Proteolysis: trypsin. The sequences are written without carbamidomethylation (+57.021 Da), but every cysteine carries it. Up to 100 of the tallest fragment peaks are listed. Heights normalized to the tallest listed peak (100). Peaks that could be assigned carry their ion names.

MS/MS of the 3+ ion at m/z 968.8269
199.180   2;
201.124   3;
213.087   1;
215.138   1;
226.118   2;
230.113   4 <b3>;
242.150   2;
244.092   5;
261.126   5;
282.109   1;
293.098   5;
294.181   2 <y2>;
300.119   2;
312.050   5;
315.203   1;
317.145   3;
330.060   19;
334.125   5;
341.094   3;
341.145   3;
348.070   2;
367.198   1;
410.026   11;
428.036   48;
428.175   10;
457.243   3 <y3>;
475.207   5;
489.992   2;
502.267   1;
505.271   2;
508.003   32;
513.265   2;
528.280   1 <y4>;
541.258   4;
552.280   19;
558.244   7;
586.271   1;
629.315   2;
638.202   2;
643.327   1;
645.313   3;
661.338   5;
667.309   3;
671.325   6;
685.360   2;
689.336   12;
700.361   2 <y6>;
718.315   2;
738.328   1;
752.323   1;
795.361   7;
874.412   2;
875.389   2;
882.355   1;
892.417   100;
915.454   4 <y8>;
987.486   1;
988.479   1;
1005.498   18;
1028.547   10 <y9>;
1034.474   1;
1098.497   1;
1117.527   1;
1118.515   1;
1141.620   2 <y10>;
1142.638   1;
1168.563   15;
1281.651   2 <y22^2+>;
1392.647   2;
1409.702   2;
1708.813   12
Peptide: TAGIQDVTYQTDQQTLILNTATAYFK
Certainty: very likely
PTMs: none | Observed mass: 2903.459 Da | Order taken from the database: T1-G3, Q5-L16, N19-T20, A21-T22, F25-K26